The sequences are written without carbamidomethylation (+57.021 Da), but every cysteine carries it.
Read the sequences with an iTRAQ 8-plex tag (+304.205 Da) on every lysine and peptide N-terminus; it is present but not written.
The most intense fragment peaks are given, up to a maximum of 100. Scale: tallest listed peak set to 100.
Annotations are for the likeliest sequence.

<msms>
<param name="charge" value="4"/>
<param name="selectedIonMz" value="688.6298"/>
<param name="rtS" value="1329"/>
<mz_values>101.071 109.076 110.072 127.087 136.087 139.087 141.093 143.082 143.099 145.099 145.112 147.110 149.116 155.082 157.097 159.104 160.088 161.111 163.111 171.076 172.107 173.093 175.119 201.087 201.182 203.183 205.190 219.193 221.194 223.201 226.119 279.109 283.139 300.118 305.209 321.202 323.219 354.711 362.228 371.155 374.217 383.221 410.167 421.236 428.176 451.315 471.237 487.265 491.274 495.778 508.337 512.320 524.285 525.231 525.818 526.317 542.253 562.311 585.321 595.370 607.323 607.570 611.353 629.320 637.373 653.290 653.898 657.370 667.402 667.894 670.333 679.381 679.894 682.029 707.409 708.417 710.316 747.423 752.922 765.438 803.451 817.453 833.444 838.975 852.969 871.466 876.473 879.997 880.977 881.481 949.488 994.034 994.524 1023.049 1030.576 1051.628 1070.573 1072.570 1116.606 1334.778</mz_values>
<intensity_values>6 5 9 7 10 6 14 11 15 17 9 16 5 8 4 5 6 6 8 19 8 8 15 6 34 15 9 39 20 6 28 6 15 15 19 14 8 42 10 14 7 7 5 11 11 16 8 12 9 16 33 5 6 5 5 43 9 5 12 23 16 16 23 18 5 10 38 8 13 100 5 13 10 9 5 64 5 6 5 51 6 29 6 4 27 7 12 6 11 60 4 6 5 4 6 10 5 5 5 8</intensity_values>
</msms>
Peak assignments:
| m/z | ion |
|---|---|
| 101.071 | immonium Q |
| 127.087 | GP-CO internal |
| 143.082 | P(+15.99)G-CO internal |
| 155.082 | GP internal |
| 171.076 | P(+15.99)G internal |
| 173.093 | EA-CO internal |
| 201.087 | EA internal |
| 226.119 | PQ internal |
| 283.139 | GPQ internal |
| 300.118 | P(+15.99)GE internal |
| 305.209 | whole tag |
| 354.711 | y4++ |
| 362.228 | b1 |
| 371.155 | P(+15.99)GEA internal |
| 374.217 | y5-H2O++ |
| 383.221 | y5++ |
| 428.176 | P(+15.99)GEAG internal |
| 451.315 | y1 |
| 487.265 | y7-NH3++ |
| 491.274 | b2 |
| 495.778 | y7++ |
| 508.337 | y2 |
| 524.285 | y8++ |
| 525.231 | P(+15.99)GEAGP internal |
| 526.317 | b5++ |
| 562.311 | b3 |
| 595.370 | y3 |
| 611.353 | b7++ |
| 667.894 | b8++ |
| 708.417 | y4 |
| 747.423 | y5-H2O |
| 752.922 | b10++ |
| 765.438 | y5 |
| 817.453 | b11++ |
| 852.969 | b12++ |
| 876.473 | y6-NH3 |
| 881.481 | b13++ |
| 994.034 | b15++ |
| 1051.628 | b5 |
| 1334.778 | b8 |
Best hit: GEAGKP(+15.99)GIP(+15.99)GEAGPQGP(+15.99)SGK
Match confidence: 75%
Competing matches: none of these - 25%
Measured neutral mass: 2750.490 Da

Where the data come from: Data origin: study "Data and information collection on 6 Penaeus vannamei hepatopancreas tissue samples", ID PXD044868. Sampled organism(s): Penaeus vannamei. Recorded for this sample: material: hepatopancreas; treatment: white spot syndrome virus infection; time: 12 h post infection. The peptides come from proteins digested with trypsin. The instrument in this experiment was Q Exactive HF.